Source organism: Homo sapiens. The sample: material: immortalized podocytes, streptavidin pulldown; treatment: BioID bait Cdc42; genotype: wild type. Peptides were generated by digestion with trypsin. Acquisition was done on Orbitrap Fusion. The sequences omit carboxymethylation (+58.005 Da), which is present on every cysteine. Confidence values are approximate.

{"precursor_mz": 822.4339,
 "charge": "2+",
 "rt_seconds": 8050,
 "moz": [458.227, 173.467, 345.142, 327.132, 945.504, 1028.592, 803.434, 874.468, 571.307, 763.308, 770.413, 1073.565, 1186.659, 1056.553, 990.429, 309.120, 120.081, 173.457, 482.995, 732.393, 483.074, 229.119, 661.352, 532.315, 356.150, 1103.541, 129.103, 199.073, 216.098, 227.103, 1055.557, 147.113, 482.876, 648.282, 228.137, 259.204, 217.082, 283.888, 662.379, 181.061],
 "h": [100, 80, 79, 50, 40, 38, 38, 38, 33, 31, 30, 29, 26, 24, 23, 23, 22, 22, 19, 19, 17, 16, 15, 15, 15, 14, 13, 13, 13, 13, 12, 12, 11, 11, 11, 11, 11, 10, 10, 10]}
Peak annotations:
147.113  y(1)
532.315  y(5)
661.352  y(6)
732.393  y(7)
803.434  y(8)
874.468  y(9)
945.504  y(10)
1073.565  y(11)
1186.659  y(12)
217.082  b(2)
345.142  b(3)
458.227  b(4)
571.307  b(5)
770.413  b(7)
129.103  y(1)-H2O
1055.557  y(11)-H2O
1056.553  y(11)-NH3
199.073  b(2)-H2O
327.132  b(3)-H2O
228.137  internal LN
Candidate: (fo)-STQLLQAAAAEASLNK
P(correct): 0.85
Other possibilities: something unlisted [0.15]
Modified residues: formylation on the N-terminus; Formula: C69H118N20O26; Precursor mass error: +0.4 ppm; From protein: AP2-associated protein kinase 1 (AAK1, Q2M2I8); Observed mass: 1642.853 Da